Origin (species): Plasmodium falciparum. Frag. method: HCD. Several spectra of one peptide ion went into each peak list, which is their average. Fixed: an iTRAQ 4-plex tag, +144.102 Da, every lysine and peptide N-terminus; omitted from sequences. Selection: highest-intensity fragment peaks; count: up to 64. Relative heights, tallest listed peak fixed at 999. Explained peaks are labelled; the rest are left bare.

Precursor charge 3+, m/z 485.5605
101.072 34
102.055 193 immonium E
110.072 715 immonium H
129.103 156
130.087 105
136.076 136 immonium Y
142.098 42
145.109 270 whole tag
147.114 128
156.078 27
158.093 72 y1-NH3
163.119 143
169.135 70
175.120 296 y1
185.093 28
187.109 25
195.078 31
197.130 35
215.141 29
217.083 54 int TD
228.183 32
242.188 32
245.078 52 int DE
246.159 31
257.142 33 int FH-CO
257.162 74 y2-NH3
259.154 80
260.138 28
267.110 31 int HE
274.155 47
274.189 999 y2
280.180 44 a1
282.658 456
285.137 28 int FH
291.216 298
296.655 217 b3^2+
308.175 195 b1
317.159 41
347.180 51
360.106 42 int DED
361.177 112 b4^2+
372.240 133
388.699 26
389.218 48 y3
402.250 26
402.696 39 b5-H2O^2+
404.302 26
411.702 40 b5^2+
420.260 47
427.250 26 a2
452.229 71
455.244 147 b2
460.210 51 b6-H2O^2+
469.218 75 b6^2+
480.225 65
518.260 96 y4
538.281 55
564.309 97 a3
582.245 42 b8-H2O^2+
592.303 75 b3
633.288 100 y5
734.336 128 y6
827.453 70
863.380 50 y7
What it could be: {"YFHETDEDVR": "99%"}
Elemental formula: C61[13C]3H91N16[15N]O22
Calculated mass: 1453.6596 Da
Source protein: Triosephosphate isomerase (TPI, Q7KQM0)
Stretches of unproven order: none